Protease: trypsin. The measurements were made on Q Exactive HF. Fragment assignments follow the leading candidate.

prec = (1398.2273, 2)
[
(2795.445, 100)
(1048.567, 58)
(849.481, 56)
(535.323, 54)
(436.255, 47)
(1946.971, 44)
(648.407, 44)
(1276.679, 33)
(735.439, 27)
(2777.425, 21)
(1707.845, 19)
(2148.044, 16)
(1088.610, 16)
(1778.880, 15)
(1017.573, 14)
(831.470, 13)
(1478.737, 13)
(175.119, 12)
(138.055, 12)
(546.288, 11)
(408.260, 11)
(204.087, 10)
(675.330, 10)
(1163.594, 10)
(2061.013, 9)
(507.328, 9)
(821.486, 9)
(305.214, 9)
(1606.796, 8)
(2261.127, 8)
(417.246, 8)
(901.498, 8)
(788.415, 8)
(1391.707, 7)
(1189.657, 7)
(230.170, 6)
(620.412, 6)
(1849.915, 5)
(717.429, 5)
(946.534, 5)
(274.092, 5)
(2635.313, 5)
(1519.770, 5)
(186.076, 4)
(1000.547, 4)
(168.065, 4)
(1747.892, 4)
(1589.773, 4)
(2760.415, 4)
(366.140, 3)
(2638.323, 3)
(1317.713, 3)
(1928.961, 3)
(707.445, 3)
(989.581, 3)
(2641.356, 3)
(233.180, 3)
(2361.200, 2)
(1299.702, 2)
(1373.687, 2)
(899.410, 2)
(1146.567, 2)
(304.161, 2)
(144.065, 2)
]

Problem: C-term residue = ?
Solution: Arginine [R].

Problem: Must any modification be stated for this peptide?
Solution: Modified: yes (a TMTpro tag on the N-terminus).

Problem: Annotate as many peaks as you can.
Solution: 175.12 -> y1, 304.16 -> y2, 305.21 -> intact tag, 408.26 -> a1, 417.25 -> y3, 436.26 -> b1, 507.33 -> a2, 535.32 -> b2, 546.29 -> y4, 620.41 -> a3, 648.41 -> b3, 675.33 -> y5, 707.45 -> a4, 717.43 -> b4-H2O, 735.44 -> b4, 788.42 -> y6, 821.49 -> a5, 831.47 -> b5-H2O, 849.48 -> b5, 901.50 -> y7, 946.53 -> b6, 989.58 -> a7, 1000.55 -> b7-NH3, 1017.57 -> b7, 1048.57 -> y8, 1088.61 -> b8, 1146.57 -> y9-NH3, 1163.59 -> y9, 1189.66 -> b9, 1276.68 -> y10, 1299.70 -> b10-H2O, 1317.71 -> b10, 1373.69 -> y11-H2O, 1391.71 -> y11, 1478.74 -> y12, 1519.77 -> b12, 1589.77 -> y13-NH3, 1606.80 -> y13, 1707.85 -> y14, 1747.89 -> b14, 1778.88 -> y15, 1849.92 -> y16, 1928.96 -> y17-H2O, 1946.97 -> y17, 2061.01 -> y18, 2148.04 -> y19, 2261.13 -> y20, 2361.20 -> b19-H2O, 2795.45 -> parent

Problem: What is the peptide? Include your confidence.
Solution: [TMTpro]-MVISNPAATQSDIDFLIEEIER
Certainty: 0.99
Next best: n/a